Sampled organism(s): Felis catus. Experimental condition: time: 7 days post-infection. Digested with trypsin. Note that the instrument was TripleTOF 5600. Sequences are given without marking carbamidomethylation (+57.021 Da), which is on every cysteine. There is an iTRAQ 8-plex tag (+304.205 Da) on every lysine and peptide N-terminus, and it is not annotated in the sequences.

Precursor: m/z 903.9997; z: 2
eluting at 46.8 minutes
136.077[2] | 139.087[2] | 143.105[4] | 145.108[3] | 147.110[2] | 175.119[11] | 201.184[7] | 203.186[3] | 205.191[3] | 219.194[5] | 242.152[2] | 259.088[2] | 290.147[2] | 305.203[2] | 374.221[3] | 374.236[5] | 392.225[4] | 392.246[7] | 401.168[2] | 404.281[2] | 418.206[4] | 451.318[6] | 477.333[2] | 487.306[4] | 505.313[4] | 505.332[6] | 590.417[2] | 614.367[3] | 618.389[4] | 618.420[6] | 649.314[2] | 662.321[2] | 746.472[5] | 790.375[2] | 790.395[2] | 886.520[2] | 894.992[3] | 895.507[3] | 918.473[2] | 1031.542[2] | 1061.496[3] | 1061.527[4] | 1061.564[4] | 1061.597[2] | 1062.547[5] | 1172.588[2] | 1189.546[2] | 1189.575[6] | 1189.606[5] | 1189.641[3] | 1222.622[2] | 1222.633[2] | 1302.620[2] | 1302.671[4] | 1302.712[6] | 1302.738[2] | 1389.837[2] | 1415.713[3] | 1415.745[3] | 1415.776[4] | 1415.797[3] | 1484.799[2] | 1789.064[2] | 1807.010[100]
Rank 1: SLLQGTIQMIQDR
Match probability: 99%
Could also be: none found
Modifications: only the fixed ones; Chemical formula: C70[13C]7H135N22[15N]O24S; Error: -7.1 ppm; Explained intensity: 57%; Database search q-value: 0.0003; Taxon: Felis catus
What each peak is:
136.077[2] "n/a" | 139.087[2] "n/a" | 143.105[4] "n/a" | 145.108[3] "n/a" | 147.110[2] "n/a" | 175.119[11] "y_1" | 201.184[7] "n/a" | 203.186[3] "n/a" | 205.191[3] "n/a" | 219.194[5] "n/a" | 242.152[2] "n/a" | 259.088[2] "n/a" | 290.147[2] "y_2" | 305.203[2] "n/a" | 374.221[3] "n/a" | 374.236[5] "n/a" | 392.225[4] "n/a" | 392.246[7] "b_1" | 401.168[2] "n/a" | 404.281[2] "n/a" | 418.206[4] "y_3" | 451.318[6] "n/a" | 477.333[2] "a_2" | 487.306[4] "n/a" | 505.313[4] "n/a" | 505.332[6] "b_2" | 590.417[2] "a_3" | 614.367[3] "n/a" | 618.389[4] "n/a" | 618.420[6] "b_3" | 649.314[2] "n/a" | 662.321[2] "y_5" | 746.472[5] "b_4" | 790.375[2] "n/a" | 790.395[2] "y_6" | 886.520[2] "b_6-18" | 894.992[3] "p-18^2" | 895.507[3] "p-17^2" | 918.473[2] "n/a" | 1031.542[2] "n/a" | 1061.496[3] "n/a" | 1061.527[4] "y_9" | 1061.564[4] "n/a" | 1061.597[2] "n/a" | 1062.547[5] "n/a" | 1172.588[2] "y_10-17" | 1189.546[2] "n/a" | 1189.575[6] "n/a" | 1189.606[5] "y_10" | 1189.641[3] "n/a" | 1222.622[2] "n/a" | 1222.633[2] "n/a" | 1302.620[2] "n/a" | 1302.671[4] "y_11" | 1302.712[6] "n/a" | 1302.738[2] "n/a" | 1389.837[2] "n/a" | 1415.713[3] "n/a" | 1415.745[3] "n/a" | 1415.776[4] "y_12" | 1415.797[3] "n/a" | 1484.799[2] "n/a" | 1789.064[2] "n/a" | 1807.010[100] "p"